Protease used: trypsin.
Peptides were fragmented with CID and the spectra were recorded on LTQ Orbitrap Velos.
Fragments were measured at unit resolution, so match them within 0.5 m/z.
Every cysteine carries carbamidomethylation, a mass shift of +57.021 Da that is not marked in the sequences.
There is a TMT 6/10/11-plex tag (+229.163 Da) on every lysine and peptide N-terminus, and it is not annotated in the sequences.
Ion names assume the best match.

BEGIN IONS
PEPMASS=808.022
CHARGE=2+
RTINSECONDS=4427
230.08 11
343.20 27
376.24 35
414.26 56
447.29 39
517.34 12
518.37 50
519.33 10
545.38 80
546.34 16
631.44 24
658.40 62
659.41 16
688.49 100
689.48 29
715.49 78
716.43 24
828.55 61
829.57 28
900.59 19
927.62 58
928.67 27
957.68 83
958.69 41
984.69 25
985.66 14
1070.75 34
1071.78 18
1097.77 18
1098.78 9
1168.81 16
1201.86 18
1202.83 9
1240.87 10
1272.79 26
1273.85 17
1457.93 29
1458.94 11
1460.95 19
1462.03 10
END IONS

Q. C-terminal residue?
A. Lysine (K).

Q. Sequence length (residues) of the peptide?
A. Residue count: 12.

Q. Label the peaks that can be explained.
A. 376.24 is y1, 447.29 is y2, 518.37 is y3, 631.44 is y4, 688.49 is y5, 900.59 is y7, 957.68 is y8, 1070.75 is y9, 1201.86 is y10, 1272.79 is y11, 343.20 is b1, 414.26 is b2, 545.38 is b3, 658.40 is b4, 715.49 is b5, 828.55 is b6, 927.62 is b7, 984.69 is b8, 1097.77 is b9, 1168.81 is b10, 517.34 is a3, 519.33 is y3 M+1, 546.34 is b3 M+1, 659.41 is b4 M+1, 689.48 is y5 M+1, 716.43 is b5 M+1, 829.57 is b6 M+1, 928.67 is b7 M+1, 958.69 is y8 M+1, 985.66 is b8 M+1, 1071.78 is y9 M+1, 1098.78 is b9 M+1, 1202.83 is y10 M+1, 1273.85 is y11 M+1

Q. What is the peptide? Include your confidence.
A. {"LAMLGIVGLAAK": 0.99}

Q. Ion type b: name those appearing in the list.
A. b1, b2, b3, b4, b5, b6, b7, b8, b9 and b10.

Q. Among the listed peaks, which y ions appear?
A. y1, y2, y3, y4, y5, y7, y8, y9, y10 and y11.

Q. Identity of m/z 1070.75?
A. For m/z 1070.75, the assignment is y9: the last 9 residues (LGIVGLAAK), charge 1+.

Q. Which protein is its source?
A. Chlorophyll a-b binding protein, chloroplastic (PCAL00307_LOCUS8124, A0A6S8TCV5), residues 199 to 210.